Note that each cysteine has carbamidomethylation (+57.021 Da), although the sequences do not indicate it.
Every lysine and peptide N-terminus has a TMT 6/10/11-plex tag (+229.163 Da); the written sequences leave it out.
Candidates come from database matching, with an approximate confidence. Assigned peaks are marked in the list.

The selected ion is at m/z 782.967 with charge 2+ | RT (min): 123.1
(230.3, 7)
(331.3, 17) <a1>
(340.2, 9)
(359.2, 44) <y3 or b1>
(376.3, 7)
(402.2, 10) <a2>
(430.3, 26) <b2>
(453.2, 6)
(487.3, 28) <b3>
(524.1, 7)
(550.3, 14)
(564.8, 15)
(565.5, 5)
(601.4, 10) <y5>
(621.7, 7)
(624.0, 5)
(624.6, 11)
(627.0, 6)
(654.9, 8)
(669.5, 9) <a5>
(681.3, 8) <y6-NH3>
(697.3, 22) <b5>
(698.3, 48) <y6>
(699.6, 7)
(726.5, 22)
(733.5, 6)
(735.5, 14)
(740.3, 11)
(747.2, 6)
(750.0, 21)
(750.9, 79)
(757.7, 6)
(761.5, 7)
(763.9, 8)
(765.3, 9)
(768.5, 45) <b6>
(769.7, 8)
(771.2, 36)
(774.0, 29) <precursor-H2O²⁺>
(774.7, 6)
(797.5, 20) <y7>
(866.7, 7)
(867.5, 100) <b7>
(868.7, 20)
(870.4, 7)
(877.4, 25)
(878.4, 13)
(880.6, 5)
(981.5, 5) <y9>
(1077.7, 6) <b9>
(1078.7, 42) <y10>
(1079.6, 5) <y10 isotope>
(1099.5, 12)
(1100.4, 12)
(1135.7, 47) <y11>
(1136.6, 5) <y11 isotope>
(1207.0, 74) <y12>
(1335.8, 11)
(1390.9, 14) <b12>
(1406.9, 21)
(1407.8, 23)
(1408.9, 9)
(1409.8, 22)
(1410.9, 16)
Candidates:
  EAGPLAVPLELAR	almost certain
Elemental formula: C68[13C]4H122N17[15N]O20; Matched intensity: 53%; Source protein: Nitroreductase family protein (PAPYR_36, A0ABQ8UZ55); Location: 264-276; Protein's organism: Paratrimastix pyriformis; Precursor neutral mass: 1563.919 Da; Peptide ends: one end was not made by the enzyme; Order not shown by the fragments: E10-A12

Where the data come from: The analysed material came from Paratrimastix pyriformis. The sample: material: cells; tmt channels: differential centrifugation subcellular fractions (LOPIT). The protein sample was treated with trypsin for digestion. Run on Orbitrap Fusion, fragmented with CID. Fragments were measured at unit resolution, so match them within 0.5 m/z.